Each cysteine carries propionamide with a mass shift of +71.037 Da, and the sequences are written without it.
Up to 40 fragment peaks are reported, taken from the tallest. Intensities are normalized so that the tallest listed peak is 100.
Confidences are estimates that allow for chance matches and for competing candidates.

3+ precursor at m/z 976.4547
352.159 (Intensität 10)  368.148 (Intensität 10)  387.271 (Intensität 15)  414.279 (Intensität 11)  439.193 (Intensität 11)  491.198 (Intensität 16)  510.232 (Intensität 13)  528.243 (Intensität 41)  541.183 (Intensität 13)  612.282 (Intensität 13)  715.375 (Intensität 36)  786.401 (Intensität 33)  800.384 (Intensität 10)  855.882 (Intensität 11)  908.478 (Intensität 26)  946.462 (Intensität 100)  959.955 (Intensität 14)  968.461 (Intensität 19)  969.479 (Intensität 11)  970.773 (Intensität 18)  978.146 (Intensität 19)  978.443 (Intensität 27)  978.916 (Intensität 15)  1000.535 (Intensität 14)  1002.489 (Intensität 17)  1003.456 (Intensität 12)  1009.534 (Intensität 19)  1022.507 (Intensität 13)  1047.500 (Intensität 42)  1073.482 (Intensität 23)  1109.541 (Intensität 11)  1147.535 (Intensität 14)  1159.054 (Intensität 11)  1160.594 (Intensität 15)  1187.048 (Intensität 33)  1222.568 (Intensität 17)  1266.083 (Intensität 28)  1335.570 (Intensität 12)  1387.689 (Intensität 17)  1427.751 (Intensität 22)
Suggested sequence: GPNGASAGVAAQHSQCFAAWYGHCPGLK
Certainty: 60%
Close rivals: other [40%]
Observed mass: 2926.342 Da
Fragment annotation:
1187.05: y21(2+)
1266.08: y23(2+)
1073.48: b21(2+)
970.77: parent-NH3(3+)
1222.57: y22(2+)
612.28: b8
414.28: y4

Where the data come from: The sample comes from Homo sapiens. The sample: material: cerebral cortex; clinical group: chronic traumatic encephalopathy; extract: sarkosyl-insoluble fraction. Protease for the digest: trypsin. The peptides were measured on timsTOF Pro.